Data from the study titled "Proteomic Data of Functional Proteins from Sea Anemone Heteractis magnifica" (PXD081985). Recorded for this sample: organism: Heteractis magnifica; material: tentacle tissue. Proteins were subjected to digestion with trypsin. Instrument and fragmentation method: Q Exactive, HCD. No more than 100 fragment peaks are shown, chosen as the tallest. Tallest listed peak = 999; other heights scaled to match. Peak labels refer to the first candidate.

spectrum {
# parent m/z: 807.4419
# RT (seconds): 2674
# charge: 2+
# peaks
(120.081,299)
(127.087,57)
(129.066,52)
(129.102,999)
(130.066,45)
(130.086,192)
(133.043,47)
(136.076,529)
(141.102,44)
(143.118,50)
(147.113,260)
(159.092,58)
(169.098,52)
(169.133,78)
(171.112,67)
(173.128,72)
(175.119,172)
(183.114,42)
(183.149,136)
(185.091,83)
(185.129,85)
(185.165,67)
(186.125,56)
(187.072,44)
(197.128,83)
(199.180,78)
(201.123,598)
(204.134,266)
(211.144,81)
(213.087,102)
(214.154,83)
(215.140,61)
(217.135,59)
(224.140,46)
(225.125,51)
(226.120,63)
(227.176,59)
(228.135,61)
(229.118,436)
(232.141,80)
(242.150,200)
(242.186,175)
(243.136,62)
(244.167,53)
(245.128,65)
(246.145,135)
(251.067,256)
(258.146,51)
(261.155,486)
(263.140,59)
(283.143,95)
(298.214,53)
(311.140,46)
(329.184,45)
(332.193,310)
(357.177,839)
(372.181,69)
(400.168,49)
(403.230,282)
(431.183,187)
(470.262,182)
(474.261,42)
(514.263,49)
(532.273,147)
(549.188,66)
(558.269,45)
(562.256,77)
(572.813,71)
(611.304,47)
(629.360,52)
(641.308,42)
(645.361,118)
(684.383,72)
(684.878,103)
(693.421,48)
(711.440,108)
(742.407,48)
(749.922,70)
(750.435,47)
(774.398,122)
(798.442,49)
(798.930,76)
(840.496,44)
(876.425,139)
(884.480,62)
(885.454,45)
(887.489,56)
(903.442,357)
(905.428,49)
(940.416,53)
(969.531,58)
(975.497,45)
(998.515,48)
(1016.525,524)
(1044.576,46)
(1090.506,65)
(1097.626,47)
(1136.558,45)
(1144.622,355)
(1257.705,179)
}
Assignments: 147.113 y1 +K | 204.134 y2 +G | 261.155 y3 +G | 332.193 y4 +A | 403.230 y5 +A | 532.273 y6 +E | 645.361 y7 +L | 774.398 y8 +E | 903.442 y9 +E | 1016.525 y10 +I | 1144.622 y11 +K | 572.813 y11++ | 1257.705 y12 +L | 629.360 y12++ | 749.922 y14++ +LQ | 229.118 b2 +DL | 357.177 b3 +Q | 470.262 b4 +L | 711.440 b6 +KI | 969.531 b8 +EE | 129.102 y1-H2O | 130.086 y1-NH3 | 186.125 y2-H2O | 514.263 y6-H2O | 998.515 y10-H2O | 684.383 y13-H2O++ | 684.878 y13-NH3++ | 201.123 a2 | 329.184 a3 | 798.442 parent-H2O++ | 798.930 parent-NH3++ | 129.066 internal-AG | 214.154 internal-LQ-CO | 215.140 internal-IE-CO | 225.125 internal-IE-H2O | 242.150 internal-LQ | 242.186 internal-LK | 243.136 internal-IE
Possible peptides:
  DLQLKIEELEAAGGK (firm)
PTMs: none
Calculated monoisotopic mass: 1612.8672 Da
Precursor mass error: +1.3 ppm
Bonds covered: 14 of 14
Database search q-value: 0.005
Observed mass: 1612.869 Da